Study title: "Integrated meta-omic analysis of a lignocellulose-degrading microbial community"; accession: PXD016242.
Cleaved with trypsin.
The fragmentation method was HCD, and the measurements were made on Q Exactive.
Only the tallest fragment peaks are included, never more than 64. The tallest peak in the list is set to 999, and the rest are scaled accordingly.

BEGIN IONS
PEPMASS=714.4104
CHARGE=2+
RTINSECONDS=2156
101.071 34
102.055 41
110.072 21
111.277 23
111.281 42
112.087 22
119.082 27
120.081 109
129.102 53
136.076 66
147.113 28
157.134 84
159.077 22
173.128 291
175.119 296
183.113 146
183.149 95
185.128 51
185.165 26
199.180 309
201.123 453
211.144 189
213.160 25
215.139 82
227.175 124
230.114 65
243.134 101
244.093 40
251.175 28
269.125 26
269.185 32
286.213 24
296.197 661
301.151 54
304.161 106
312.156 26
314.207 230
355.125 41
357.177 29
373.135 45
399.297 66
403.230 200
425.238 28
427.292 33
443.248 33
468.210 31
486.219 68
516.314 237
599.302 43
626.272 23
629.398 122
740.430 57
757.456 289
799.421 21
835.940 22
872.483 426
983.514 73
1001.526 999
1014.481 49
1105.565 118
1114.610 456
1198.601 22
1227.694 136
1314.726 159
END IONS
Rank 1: ISLIEDQIIVER [99%]
Modifications: none | Theoretical neutral mass: 1426.8031 Da | Matched intensity: 83% | Bond coverage: 11 of 11 | Organism: Coprothermobacter proteolyticus | Neutral mass: 1426.806 Da | Residues the ladder does not order: none
Ion assignments:
y8 1001.526
b3-H2O 296.197
y9 1114.610
b2 201.123
y7 872.483
internal-LI-CO 199.180
y1 175.119
a2 173.128
y6 757.456
y4 516.314
b3 314.207
y3 403.230
y11 1314.726
b2-H2O 183.113
y10 1227.694
internal-LI 227.175
y5 629.398
y2 304.161
internal-IE 243.134
internal-IE-CO 215.139
y8-H2O 983.514
internal-IEDQ 486.219
a4 399.297
y6-NH3 740.430
internal-EDQ 373.135
internal-EDQ-H2O 355.125
imm. E 102.055
internal-DQ 244.093
imm. Q 101.071
b4 427.292
internal-SLIE 443.248
internal-DQI 357.177
internal-IV-CO 185.165
internal-IV 213.160
a3 286.213
imm. R-NH3 112.087
b7 799.421